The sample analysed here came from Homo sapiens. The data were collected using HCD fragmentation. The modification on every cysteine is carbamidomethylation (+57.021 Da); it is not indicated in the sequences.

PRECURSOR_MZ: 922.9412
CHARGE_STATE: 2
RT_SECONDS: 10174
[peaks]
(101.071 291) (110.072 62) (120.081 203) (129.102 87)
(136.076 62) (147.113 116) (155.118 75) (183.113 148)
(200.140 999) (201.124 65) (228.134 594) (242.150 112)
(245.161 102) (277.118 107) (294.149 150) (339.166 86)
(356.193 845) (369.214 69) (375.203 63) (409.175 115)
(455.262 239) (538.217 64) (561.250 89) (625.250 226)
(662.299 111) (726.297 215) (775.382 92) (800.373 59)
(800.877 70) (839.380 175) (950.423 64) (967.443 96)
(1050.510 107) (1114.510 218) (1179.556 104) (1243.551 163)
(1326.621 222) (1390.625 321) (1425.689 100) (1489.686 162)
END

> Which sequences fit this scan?
NIQVFEFQLTSEDM(+15.99)K - 0.99

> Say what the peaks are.
mz,ion
101.071,imm Q
120.081,imm F
129.102,y(1)-H2O+
147.113,y(1)+
200.140,a(2)+
228.134,b(2)+
242.150,internal-IQ
277.118,y(2)-NH3+
294.149,y(2)+
339.166,b(3)-NH3+
356.193,b(3)+
375.203,internal-QVF
409.175,y(3)+
455.262,b(4)+
538.217,y(4)+
561.250,y(5)-CH4SO+
625.250,y(5)+
662.299,y(6)-CH4SO+
726.297,y(6)+
775.382,y(7)-CH4SO+
800.373,y(13)-H2O++
800.877,y(13)-H2O++ M+1
839.380,y(7)+
950.423,y(8)-NH3+
967.443,y(8)+
1050.510,y(9)-CH4SO+
1114.510,y(9)+
1179.556,y(10)-CH4SO+
1243.551,y(10)+
1326.621,y(11)-CH4SO+
1390.625,y(11)+
1425.689,y(12)-CH4SO+
1489.686,y(12)+

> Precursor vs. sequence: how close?
m/z calculated: 922.9404. Resulting error: +0.9 ppm.

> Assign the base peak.
m/z: 200.140 | Ion: a(2)+ | Description: the first 2 residues (NI), charge 1+, minus CO

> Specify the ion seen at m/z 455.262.
The ion b(4)+ accounts for m/z 455.262: the first 4 residues (NIQV), charge 1+.

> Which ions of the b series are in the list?
b2, b3 and b4.